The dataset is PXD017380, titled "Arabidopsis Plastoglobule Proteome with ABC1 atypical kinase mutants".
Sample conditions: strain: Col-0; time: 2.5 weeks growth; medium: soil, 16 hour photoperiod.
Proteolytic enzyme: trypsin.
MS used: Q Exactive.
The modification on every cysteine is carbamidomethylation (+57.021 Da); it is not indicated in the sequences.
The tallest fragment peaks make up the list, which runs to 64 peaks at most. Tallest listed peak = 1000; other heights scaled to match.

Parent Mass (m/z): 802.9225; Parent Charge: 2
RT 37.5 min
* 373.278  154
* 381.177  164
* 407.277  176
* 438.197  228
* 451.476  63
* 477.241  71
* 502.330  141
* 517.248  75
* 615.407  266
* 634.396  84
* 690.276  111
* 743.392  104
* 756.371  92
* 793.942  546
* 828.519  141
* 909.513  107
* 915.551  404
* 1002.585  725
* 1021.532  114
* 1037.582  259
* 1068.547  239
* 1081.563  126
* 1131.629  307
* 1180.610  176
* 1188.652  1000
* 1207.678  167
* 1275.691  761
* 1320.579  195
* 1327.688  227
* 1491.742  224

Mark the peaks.
373.28 y3, 502.33 y4, 615.41 y5, 828.52 y7, 915.55 y8, 1002.59 y9, 1131.63 y10, 1188.65 y11, 1275.69 y12, 1491.74 y14

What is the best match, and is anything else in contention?
LDTSGESSNVLELIK, confident, 99%

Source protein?
Phosphoglucan, water dikinase, chloroplastic (GWD3, Q6ZY51), residues 470 to 484; number of other genes with the same peptide: 4.